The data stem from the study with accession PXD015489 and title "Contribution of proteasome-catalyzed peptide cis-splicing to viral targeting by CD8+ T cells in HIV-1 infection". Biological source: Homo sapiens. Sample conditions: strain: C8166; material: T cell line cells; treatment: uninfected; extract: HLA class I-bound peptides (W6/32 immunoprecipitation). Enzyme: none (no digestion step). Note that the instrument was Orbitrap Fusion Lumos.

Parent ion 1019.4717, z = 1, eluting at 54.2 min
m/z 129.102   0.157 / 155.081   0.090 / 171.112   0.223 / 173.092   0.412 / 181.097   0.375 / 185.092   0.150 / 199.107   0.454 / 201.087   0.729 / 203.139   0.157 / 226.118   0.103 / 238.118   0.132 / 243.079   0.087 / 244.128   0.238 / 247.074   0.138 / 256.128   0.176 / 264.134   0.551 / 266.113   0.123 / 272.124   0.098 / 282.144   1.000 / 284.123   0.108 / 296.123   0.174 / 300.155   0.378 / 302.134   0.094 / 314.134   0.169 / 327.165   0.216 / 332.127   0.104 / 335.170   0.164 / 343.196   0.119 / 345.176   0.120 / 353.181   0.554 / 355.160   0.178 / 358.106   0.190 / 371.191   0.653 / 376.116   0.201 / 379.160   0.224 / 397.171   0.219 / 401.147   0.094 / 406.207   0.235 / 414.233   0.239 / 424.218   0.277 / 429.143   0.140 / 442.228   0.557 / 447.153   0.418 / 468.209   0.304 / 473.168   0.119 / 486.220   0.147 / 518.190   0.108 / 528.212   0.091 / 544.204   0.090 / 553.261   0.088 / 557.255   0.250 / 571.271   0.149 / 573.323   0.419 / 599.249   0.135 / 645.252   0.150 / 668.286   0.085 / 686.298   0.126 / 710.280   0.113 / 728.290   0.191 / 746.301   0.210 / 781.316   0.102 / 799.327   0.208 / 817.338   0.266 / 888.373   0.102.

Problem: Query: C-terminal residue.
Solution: Leucine or isoleucine (L/I).

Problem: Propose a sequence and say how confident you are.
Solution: AEMDPTTAAL
ID confidence: 99%
Next best: nothing close

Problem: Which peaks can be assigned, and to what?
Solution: {"173.092": "a2", "201.087": "b2", "203.139": "y2", "226.118": "internal TAA-18", "244.128": "internal TAA", "282.144": "internal PTT-18", "296.123": "internal DPT-18", "300.155": "internal PTT", "314.134": "internal DPT", "332.127": "b3", "345.176": "internal TTAA", "358.106": "internal EMD-18", "371.191": "internal PTTA", "376.116": "internal EMD", "442.228": "internal PTTAA", "447.153": "b4", "473.168": "internal EMDP", "544.204": "b5", "573.323": "y6", "645.252": "b6", "728.290": "b7-18", "746.301": "b7", "799.327": "b8-18", "817.338": "b8", "888.373": "b9"}

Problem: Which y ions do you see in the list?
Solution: y2 and y6.

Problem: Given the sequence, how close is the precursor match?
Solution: The error is +0.3 ppm relative to the theoretical m/z of 1019.4714.

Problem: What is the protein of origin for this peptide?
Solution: Histone acetyltransferase KAT8 (KAT8, Q9H7Z6), residues 157 to 166.